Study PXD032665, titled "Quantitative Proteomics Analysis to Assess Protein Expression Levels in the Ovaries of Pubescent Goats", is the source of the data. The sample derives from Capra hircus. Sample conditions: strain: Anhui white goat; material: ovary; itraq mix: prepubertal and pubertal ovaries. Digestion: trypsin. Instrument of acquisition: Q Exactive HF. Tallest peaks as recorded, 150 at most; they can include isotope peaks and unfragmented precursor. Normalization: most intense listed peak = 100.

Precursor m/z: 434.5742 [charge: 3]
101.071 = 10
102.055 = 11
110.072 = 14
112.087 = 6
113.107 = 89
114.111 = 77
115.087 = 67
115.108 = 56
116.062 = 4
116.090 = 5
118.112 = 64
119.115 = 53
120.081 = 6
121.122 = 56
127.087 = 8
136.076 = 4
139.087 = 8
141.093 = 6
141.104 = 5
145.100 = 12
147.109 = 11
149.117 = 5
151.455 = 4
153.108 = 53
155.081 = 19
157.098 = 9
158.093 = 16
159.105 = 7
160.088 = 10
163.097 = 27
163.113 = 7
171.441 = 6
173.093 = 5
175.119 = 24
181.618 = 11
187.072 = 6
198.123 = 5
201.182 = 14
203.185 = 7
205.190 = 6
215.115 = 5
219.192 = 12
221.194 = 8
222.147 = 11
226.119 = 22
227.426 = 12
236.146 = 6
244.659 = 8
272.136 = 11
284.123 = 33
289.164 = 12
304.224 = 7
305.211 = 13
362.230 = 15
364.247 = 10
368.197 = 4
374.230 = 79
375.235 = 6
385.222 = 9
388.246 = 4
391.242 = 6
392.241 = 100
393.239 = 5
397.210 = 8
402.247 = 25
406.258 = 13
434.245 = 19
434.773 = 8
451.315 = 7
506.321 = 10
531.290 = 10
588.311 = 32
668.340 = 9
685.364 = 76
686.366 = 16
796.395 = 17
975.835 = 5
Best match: (itraq8)-SPQPGELGGR (99%)
Chemical formula: C48[13C]7H92N17[15N]O18; Calculated monoisotopic mass: 1300.7042 Da; Mass error: -2.6 ppm; Matched intensity: 51%; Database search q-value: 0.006; Residues whose order the peaks leave open: S1-Q3
Fragment ions: 175.119 y1; 289.164 y3; 402.247 y4; 531.290 y5; 588.311 y6; 685.364 y7; 158.093 y1-NH3; 215.115 y2-NH3; 272.136 y3-NH3; 385.222 y4-NH3; 668.340 y7-NH3; 796.395 y8-NH3; 364.247 a1; 284.123 internal PGE; 397.210 internal PGEL; 101.071 imm(Q); 102.055 imm(E); 112.087 imm(R-NH3); 305.211 tag ion; 113.107 reporter ion; 114.111 reporter ion; 115.108 reporter ion; 118.112 reporter ion; 119.115 reporter ion; 121.122 reporter ion; 686.366 y7 13C